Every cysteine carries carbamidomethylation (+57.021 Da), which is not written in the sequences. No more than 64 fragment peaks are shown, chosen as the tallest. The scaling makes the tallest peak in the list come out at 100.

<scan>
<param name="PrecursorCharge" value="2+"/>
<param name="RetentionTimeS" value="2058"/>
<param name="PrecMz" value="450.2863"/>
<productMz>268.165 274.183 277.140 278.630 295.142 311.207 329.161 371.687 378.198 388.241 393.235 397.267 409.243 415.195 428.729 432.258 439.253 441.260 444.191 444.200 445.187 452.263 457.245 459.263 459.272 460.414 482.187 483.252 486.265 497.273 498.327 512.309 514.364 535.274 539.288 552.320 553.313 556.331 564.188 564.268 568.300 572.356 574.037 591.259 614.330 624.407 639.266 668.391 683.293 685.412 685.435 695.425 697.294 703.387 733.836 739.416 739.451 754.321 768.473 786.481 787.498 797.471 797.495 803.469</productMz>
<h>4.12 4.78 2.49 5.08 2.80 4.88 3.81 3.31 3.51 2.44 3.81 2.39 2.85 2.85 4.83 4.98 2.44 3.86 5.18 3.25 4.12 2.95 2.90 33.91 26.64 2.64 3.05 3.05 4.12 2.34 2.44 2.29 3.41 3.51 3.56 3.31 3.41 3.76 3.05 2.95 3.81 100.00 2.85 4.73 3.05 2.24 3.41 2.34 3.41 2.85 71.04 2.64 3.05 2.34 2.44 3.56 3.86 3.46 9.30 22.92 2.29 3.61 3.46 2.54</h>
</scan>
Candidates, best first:
- LTIIAVNR - 0.90
Formula: C40H74N12O11; Theoretical neutral mass: 898.5600 Da; Precursor error: -2.2 ppm; Matched intensity: 51%; Bonds covered: 4 of 7
Peak assignments: 441.260 is y4-H2O; 459.272 is y4; 572.356 is y5; 685.435 is y6; 768.473 is y7-H2O; 786.481 is y7

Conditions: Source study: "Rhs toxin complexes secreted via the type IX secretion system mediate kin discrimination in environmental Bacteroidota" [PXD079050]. This one is from Chryseobacterium nematophagum. Sample conditions: material: culture supernatant (secreted proteins); time: overnight culture; extract: TCA precipitation. Digestion of the proteins employed trypsin. Spectrometer: timsTOF HT.